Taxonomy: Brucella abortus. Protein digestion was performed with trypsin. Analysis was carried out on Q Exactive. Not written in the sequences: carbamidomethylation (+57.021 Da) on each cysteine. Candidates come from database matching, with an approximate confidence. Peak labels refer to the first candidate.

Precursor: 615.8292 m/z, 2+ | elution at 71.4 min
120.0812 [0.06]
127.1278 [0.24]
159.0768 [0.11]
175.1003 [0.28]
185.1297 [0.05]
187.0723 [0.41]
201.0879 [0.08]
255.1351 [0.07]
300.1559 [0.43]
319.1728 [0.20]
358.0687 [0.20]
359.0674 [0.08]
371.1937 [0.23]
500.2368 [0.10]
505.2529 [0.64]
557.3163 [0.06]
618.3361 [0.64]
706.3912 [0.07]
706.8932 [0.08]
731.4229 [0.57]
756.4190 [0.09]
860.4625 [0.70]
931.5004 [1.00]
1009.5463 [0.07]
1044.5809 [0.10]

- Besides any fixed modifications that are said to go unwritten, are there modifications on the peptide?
  No modification to report.

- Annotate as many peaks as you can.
  y3 319.17; y4 505.25; y5 618.34; y6 731.42; y7 860.46; y8 931.50; y9 1044.58; b2 187.07; b3 300.16; b4 371.19; b5 500.24; a2 159.08; internal AL 185.13; internal AE 201.09

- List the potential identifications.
  DALAELLWSGR
Confidence: high, 99%